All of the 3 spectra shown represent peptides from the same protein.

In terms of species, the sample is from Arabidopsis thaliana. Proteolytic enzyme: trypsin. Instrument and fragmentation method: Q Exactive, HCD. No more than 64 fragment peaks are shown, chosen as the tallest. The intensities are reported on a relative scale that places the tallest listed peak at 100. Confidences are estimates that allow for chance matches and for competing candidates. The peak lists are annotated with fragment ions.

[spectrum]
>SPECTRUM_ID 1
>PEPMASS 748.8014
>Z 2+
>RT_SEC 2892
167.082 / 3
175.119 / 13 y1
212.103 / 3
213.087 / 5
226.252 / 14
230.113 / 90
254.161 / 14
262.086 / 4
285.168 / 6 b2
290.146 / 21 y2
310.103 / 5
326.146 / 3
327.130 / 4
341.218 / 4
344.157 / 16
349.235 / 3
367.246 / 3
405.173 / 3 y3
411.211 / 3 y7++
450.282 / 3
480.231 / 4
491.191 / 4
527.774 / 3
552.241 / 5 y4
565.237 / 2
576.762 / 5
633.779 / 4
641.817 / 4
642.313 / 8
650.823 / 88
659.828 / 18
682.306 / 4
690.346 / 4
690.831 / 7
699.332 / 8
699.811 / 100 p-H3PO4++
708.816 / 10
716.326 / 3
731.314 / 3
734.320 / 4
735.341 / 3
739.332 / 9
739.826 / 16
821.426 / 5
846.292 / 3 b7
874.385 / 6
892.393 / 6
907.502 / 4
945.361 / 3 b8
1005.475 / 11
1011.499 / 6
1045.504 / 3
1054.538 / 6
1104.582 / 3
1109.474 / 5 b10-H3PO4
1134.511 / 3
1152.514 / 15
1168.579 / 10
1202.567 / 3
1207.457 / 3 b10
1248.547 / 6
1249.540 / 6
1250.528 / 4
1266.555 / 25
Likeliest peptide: RQGS(+79.97)S(+79.97)GIVFDDR (99%)

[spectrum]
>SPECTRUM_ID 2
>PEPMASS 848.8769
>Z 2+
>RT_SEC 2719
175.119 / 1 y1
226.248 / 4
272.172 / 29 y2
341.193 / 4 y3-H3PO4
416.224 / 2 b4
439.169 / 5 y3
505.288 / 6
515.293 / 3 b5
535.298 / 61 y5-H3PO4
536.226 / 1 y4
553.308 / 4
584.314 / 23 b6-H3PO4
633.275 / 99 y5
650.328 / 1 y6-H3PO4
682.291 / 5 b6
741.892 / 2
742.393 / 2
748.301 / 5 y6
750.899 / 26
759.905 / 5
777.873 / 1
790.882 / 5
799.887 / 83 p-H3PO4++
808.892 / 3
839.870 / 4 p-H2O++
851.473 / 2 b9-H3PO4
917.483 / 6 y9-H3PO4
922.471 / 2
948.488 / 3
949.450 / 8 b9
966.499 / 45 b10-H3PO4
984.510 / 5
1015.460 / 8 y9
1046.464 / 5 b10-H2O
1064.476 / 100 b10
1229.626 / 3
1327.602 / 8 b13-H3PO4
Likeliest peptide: TTGRVS(+79.97)PAVDPPS(+79.97)PR (99%)

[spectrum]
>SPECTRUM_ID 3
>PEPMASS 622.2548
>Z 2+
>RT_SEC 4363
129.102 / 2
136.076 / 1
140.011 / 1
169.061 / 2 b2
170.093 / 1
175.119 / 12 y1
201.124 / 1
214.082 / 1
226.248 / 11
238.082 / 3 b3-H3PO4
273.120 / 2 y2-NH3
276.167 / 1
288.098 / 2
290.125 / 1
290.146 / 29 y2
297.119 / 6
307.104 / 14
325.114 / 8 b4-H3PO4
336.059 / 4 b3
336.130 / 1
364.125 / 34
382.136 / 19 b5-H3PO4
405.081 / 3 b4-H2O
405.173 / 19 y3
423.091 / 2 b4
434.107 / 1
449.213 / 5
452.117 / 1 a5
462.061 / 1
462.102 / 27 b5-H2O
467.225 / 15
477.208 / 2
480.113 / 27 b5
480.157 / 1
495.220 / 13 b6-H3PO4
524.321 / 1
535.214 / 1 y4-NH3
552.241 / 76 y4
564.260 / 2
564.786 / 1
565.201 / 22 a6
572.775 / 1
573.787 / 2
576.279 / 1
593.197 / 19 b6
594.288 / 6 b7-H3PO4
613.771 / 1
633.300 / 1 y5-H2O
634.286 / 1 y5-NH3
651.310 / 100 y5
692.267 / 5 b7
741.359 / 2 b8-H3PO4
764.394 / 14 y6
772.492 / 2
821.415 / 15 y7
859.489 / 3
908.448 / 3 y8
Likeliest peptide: (-17.03)-QGS(+79.97)SGIVFDDR (99%)

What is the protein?
Uncharacterized protein At1g15400 (At1g15400, Q9XI29).

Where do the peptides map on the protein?
RQGSSGIVFDDR (13-24), QGSSGIVFDDR (14-24), TTGRVSPAVDPPSPR (95-109).

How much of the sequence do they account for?
27 of 148 residues covered (18%).